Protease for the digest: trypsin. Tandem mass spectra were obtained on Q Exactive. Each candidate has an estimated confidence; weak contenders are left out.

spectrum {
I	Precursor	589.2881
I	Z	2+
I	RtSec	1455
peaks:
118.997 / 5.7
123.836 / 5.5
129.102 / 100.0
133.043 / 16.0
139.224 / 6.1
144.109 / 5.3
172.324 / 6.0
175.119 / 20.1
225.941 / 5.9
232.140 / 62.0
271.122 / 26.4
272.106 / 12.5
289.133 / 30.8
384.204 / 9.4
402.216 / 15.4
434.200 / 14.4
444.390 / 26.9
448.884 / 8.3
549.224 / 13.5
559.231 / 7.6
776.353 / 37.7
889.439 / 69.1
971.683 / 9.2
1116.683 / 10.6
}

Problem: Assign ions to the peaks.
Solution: y1 +R at 175.12, y2 +G at 232.14, y4 +SD at 434.20, y5 +D at 549.22, y7 +NI at 776.35, y8 +I at 889.44, b2 +C[Carbamidomethyl]K at 289.13, b3 +I at 402.22, b2-H2O at 271.12, b2-NH3 at 272.11, b3-H2O at 384.20, a1 at 133.04

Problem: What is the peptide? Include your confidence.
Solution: C[Carbamidomethyl]KINIDSDGR
Estimated confidence: 99%

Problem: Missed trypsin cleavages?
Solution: Yes, 1; the enzyme did not cut after K2.

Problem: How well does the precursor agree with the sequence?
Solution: The error is +5.0 ppm relative to the theoretical m/z of 589.2851.

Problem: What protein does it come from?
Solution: Class II fructose-1,6-bisphosphate aldolase (fba, A0A0B7GVL6, Treponema phagedenis), residues 274 to 283 (other genes whose proteins hold it: 1).